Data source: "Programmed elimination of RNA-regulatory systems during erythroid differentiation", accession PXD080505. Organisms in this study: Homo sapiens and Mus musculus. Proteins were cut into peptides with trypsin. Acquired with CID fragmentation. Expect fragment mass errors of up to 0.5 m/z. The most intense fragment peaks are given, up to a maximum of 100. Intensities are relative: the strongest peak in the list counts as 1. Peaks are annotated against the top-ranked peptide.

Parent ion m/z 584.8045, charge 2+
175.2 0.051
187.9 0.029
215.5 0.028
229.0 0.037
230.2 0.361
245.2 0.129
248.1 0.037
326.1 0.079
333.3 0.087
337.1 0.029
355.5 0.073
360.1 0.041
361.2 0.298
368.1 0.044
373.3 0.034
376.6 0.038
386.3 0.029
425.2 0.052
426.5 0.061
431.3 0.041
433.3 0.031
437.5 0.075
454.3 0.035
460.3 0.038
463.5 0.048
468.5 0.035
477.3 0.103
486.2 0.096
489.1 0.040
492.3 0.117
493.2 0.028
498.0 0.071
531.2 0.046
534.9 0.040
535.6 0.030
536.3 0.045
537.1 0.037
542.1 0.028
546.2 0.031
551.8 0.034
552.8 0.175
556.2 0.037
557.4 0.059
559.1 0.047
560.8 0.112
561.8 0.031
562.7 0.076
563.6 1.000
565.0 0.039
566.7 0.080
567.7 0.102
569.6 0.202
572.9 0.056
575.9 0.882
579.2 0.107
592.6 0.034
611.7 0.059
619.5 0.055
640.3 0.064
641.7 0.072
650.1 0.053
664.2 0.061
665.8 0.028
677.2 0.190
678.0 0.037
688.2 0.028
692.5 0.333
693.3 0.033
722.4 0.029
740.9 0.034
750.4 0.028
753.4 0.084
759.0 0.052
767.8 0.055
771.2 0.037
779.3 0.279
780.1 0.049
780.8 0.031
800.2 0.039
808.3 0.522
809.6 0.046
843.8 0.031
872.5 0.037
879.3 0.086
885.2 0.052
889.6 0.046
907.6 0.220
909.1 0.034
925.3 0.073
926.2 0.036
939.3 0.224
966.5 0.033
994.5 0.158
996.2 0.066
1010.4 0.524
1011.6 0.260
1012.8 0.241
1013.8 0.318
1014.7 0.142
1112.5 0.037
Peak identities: 175.2 (y1) | 230.2 (y4-H2O^2+) | 245.2 (y2-NH3) | 333.3 (a1) | 361.2 (b1) | 477.3 (y4) | 492.3 (b2) | 493.2 (b2 iso1) | 575.9 (parent-H2O^2+) | 579.2 (b3) | 677.2 (y6) | 692.5 (b4) | 779.3 (b5) | 808.3 (y7) | 907.6 (b6) | 994.5 (b7)
Proposed peptide: [TMT6plex]-MMSLSQSR [99%]
PTMs: a TMT 6/10/11-plex tag on the N-terminus
Precursor mass error: +0.1 ppm
Explained intensity: 37%